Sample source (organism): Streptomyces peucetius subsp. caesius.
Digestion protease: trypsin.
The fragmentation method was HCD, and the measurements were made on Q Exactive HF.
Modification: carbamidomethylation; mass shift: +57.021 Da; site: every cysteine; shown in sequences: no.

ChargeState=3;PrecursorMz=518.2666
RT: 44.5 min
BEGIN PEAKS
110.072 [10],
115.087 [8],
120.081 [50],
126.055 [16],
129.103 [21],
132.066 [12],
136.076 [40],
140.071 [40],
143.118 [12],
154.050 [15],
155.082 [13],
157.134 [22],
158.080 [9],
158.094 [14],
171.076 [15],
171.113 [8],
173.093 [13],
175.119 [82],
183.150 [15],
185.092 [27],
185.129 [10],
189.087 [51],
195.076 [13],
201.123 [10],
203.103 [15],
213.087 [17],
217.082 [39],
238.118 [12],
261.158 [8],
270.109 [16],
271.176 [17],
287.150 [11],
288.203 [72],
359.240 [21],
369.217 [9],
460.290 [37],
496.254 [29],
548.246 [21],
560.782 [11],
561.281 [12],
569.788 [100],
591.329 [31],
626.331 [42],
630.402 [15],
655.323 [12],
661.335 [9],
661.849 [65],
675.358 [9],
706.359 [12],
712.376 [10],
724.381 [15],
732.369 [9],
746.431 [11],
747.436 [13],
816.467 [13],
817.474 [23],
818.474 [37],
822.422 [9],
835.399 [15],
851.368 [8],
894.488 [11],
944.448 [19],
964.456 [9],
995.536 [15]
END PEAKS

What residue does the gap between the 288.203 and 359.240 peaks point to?
Gap 71.037: alanine (A), residue mass 71.037.

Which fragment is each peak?
175.119: y1 +R, 288.203: y2 +L, 359.240: y3 +A, 460.290: y4 +T, 591.329: y5 +M, 706.359: y6 +D, 835.399: y7 +E, 496.254: y8^2+ +R, 569.788: y9^2+ +F, 626.331: y10^2+ +L, 661.849: y11^2+ +A, 712.376: y12^2+ +T, 158.094: y1-NH3, 271.176: y2-NH3, 560.782: y9-H2O^2+, 213.087: b2-H2O, 944.448: b8-H2O, 203.103: a2, 155.082: internal-TA-H2O, 157.134: internal-AL-CO, 173.093: internal-TA, 185.129: internal-AL, 261.158: internal-LF, 548.246: internal-FRED, 120.081: imm. F, 561.281: y9-H2O^2+ isotope

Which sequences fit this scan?
ETALFREDMTALR
Posterior probability: 99%